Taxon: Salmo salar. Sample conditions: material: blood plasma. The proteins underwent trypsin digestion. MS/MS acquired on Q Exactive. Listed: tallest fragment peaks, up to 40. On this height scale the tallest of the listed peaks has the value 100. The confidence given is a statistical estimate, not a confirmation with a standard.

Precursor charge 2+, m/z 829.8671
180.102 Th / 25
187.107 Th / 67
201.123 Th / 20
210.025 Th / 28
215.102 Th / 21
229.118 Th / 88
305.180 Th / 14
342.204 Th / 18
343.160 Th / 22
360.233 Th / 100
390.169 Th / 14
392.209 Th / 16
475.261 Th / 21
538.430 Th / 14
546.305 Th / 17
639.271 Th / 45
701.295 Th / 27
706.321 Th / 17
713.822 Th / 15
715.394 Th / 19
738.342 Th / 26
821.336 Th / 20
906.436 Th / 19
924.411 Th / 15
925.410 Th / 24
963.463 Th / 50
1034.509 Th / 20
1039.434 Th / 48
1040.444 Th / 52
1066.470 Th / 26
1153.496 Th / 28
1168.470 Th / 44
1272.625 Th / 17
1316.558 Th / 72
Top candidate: DVQYSSC[+57.0215]LC[+57.0215]AN[+0.9840]GRK - confident
Error: +0.5 ppm; Neutral mass: 1657.720 Da; Residues the ladder does not order: D1-V2, S6-L8, G12-K14
Peak annotations: y3 at 360.233; y11 at 1316.558; a2 at 187.107; y10 at 1153.496; y9 at 1066.470; b3 at 343.160; b2 at 215.102; y4 at 475.261; precursor-NH3^2 at 821.336; y5 at 546.305; y6 at 706.321; y12-H2O^2 at 713.822